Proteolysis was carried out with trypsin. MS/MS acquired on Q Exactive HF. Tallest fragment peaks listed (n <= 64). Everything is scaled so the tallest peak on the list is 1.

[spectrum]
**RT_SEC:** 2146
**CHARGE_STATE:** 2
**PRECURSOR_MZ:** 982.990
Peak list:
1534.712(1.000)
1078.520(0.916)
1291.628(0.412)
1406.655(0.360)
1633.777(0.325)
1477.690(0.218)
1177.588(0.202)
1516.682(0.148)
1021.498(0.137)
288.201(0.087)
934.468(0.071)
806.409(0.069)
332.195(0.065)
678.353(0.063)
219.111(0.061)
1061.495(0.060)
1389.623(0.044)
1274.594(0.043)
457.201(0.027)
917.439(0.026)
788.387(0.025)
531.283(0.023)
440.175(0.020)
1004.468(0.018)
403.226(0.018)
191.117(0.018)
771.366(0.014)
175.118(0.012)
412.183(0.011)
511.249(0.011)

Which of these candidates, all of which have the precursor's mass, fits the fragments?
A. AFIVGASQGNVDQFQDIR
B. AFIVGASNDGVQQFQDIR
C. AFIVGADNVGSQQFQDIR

It is C, AFIVGADNVGSQQFQDIR.

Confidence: 99%
Peak annotations: 1534.712 y14, 1078.520 y9, 1291.628 y11, 1406.655 y12, 1633.777 y15, 1477.690 y13, 1177.588 y10, 1021.498 y8, 288.201 y2, 934.468 y7, 806.409 y6, 332.195 b3, 678.353 y5, 219.111 b2, 1061.495 y9-NH3, 1389.623 y12-NH3, 1274.594 y11-NH3, 917.439 y7-NH3, 788.387 b8, 531.283 y4, 1004.468 y8-NH3, 403.226 y3, 191.117 a2, 771.366 b8-NH3, 175.118 y1